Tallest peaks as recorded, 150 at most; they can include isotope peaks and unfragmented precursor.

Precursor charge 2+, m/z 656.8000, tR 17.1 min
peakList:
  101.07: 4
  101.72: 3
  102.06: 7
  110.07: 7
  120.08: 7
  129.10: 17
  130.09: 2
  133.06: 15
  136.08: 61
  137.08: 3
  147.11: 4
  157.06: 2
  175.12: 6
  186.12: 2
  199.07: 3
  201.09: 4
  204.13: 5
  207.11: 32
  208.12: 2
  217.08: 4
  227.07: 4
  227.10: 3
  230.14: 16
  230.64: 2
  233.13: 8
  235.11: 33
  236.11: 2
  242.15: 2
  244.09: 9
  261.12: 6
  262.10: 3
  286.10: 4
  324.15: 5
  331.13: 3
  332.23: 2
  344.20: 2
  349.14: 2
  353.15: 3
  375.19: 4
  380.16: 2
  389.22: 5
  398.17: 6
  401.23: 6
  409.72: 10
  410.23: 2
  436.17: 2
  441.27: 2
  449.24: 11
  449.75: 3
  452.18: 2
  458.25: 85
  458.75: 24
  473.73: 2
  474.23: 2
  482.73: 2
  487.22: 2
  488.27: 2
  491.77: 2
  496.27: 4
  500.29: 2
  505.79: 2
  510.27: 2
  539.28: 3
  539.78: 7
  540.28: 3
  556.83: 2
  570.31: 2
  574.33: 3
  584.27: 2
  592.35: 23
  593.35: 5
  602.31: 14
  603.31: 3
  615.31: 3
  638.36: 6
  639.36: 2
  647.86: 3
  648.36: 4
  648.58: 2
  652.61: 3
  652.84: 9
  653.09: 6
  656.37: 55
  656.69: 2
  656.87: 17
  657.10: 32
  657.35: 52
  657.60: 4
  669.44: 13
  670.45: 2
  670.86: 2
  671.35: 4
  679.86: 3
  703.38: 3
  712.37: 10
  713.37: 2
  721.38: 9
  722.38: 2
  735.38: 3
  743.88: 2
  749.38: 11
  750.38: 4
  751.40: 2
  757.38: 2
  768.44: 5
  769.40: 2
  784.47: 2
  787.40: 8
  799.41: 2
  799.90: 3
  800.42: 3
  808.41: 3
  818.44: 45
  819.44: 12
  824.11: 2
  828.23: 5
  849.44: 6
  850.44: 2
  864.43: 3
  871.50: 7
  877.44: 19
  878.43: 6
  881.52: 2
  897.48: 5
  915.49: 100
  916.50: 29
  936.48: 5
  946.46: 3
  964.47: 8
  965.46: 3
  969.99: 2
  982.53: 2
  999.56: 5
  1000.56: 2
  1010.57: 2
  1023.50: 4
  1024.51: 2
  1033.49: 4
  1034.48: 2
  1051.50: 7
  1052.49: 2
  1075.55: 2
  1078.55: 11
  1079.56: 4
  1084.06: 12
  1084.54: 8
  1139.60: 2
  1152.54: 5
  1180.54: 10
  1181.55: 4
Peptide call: RLMSNFQSSEN - 90%
Modifications: none
Molecular formula: C53H85N17O20S
Calculated mass: 1311.5877 Da
Error: -1.8 ppm
Intensity explained: 16%
Bond coverage: 8 of 10
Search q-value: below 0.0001
Measured neutral mass: 1311.585 Da
Residues whose order the peaks leave open: R1-M3
Assigned peaks: {"133.06": "y1", "262.10": "y2", "349.14": "y3", "436.17": "y4", "401.23": "b3", "488.27": "b4", "602.31": "b5", "749.38": "b6", "375.19": "b6++", "877.44": "b7", "964.47": "b8", "482.73": "b8++", "1051.50": "b9", "1180.54": "b10", "244.09": "y2-H2O", "331.13": "y3-H2O", "946.46": "b8-H2O", "473.73": "b8-H2O++", "474.23": "b8-NH3++", "1033.49": "b9-H2O", "1034.48": "b9-NH3", "849.44": "a7", "936.48": "a8", "1023.50": "a9", "1152.54": "a10", "101.07": "immonium Q", "102.06": "immonium E", "120.08": "immonium F", "603.31": "b5 13C", "750.38": "b6 13C", "850.44": "a7 13C", "878.43": "b7 13C", "965.46": "b8 13C", "1024.51": "a9 13C", "1181.55": "b10 13C"}
Likely interfering peptide: AYYPPEPYKGK [z=2] - y1 147.11, y2 204.13, b2 235.11, y3 332.23, b3 398.17, y5 592.35, y6 721.38, y7 818.44, y8 915.49, y9 1078.55

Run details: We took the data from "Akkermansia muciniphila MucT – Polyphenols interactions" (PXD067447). The specimen is from Akkermansia muciniphila ATCC BAA-835. Experimental condition: strain: MucT (ATCC BAA-835); material: cells; medium: basal medium; treatment: vehicle control; time: 21 h. Proteins were digested with trypsin. Precursors were fragmented using HCD; instrument: Orbitrap Exploris 480.